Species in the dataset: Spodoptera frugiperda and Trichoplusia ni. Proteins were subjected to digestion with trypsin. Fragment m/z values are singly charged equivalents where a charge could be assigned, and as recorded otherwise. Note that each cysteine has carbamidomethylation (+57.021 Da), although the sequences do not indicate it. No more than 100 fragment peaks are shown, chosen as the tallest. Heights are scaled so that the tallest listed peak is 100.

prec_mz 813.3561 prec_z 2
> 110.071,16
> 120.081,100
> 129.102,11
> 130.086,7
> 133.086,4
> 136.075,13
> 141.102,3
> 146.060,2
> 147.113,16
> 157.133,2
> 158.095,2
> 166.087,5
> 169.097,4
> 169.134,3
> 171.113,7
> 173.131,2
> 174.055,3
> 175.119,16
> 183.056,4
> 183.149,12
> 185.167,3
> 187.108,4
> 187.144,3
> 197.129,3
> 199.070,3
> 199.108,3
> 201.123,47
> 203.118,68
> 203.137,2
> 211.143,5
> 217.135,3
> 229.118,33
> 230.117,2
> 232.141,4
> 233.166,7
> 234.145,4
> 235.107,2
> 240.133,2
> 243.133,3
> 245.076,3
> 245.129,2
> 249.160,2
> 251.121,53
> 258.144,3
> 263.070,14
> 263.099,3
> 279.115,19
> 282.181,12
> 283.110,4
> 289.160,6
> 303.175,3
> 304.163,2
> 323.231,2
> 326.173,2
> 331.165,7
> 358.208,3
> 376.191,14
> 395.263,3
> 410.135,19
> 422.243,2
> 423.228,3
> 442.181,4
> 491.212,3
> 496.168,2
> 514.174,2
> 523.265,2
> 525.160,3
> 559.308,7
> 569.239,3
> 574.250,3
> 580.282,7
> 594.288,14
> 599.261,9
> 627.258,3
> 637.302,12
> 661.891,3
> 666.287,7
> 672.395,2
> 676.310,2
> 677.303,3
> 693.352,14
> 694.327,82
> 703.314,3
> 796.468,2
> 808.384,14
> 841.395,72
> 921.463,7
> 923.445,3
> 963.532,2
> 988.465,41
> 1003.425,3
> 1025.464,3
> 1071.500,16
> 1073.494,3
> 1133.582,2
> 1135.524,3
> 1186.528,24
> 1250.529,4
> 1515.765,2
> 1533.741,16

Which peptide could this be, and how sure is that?
DLFDM(+15.99)FFGGGFSGGR (0.99)

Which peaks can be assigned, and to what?
120.08 (F immonium) | 158.10 (y(1)-NH3) | 175.12 (y(1)) | 201.12 (a(2)) | 229.12 (b(2)) | 232.14 (y(2)) | 235.11 (FS internal) | 263.07 (DM(+15.99) internal) | 289.16 (y(3)) | 376.19 (b(3)) | 410.14 (FDM(+15.99) internal) | 442.18 (M(+15.99)FF internal) | 491.21 (b(4)) | 523.27 (y(5)) | 574.25 (b(5)-CH4SO) | 580.28 (y(6)) | 637.30 (y(7)) | 676.31 (y(8)-H2O) | 677.30 (y(8)-NH3) | 694.33 (y(8)) | 841.40 (y(9)) | 988.47 (y(10)) | 1071.50 (y(11)-CH4SO) | 1186.53 (y(12)-CH4SO) | 1250.53 (b(11))

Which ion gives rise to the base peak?
Ion: F immonium. m/z: 120.081. Corresponds to the immonium ion of phenylalanine.